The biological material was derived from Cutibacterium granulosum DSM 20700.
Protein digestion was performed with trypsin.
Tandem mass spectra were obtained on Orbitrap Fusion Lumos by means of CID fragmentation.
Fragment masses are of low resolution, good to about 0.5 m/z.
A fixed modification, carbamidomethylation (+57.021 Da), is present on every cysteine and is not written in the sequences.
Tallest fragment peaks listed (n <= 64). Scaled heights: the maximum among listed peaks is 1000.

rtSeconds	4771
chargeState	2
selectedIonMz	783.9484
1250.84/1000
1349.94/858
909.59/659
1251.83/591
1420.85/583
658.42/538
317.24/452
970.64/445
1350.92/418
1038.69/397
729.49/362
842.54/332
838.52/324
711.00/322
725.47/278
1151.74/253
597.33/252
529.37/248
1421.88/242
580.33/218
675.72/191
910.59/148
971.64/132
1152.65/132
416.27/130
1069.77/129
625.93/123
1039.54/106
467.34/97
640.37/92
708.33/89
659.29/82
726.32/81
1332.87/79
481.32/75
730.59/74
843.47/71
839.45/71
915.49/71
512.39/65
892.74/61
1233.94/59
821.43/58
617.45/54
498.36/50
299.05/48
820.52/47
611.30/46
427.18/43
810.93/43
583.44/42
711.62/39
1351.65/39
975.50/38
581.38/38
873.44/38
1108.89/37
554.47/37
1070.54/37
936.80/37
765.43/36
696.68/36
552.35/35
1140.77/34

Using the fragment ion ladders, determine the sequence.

Converting the precursor at m/z 783.9484 (2+) to neutral mass gives 1565.882 Da.

Take water plus a proton (19.018) as the start and read the y series from the C-terminus:
y ion 317.24: +298.22 = an unassigned stretch
y ion 416.27: +99.03 = V
y ion 529.37: +113.10 = L/I
y ion 658.42: +129.05 = E
y ion 729.49: +71.07 = A
y ion 842.54: +113.05 = L/I
y ion 970.64: +128.10 = K/Q
y ion 1069.77: +99.13 = V
y ion 1140.77: +71.00 = A
Step from the last y ion to MH+: 426.12 = an unassigned stretch

b ladder (N-terminus first), start = proton (1.007):
b ion 427.18: +426.17 = an unassigned stretch
b ion 498.36: +71.18 = A
b ion 597.33: +98.97 = V
b ion 725.47: +128.14 = K/Q
b ion 838.52: +113.05 = L/I
b ion 909.59: +71.07 = A
b ion 1038.69: +129.10 = E
b ion 1151.74: +113.05 = L/I
b ion 1250.84: +99.10 = V
b ion 1349.94: +99.10 = V
b ion 1420.85: +70.91 = A
Taking water and the last b ion from MH+ leaves 128.03 = K/Q

Partial sequence: (426.17 Da)AV(K/Q)LAELVVA(K/Q). Each L may be isoleucine.

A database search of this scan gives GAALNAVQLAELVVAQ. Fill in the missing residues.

Gap 426.17 -> GAALN (426.223)
The whole peptide comes to 1565.878 Da, against 1565.882 measured.

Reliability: 99%
Marked peaks: b13 (1250.84), b14 (1349.94), b10 (909.59), b13 13C (1251.83), b15 (1420.85), y6 (658.42), y3 (317.24), y9 (970.64), b14 13C (1350.92), b11 (1038.69), y7 (729.49), y8 (842.54), b9 (838.52), b8 (725.47), b12 (1151.74), b7 (597.33), y5 (529.37), b7-NH3 (580.33), b10 13C (910.59), y9 13C (971.64), b12 13C (1152.65), y4 (416.27), y10 (1069.77), b11 13C (1039.54), y6-H2O (640.37), b8-NH3 (708.33), y6 13C (659.29), b8 13C (726.32), b14-NH3 (1332.87), b6-NH3 (481.32), y7 13C (730.59), y8 13C (843.47), b9 13C (839.45), y5-NH3 (512.39), b9-NH3 (821.43), b6 (498.36), b9-H2O (820.52), b5 (427.18), b7-NH3 13C (581.38), y11 (1140.77)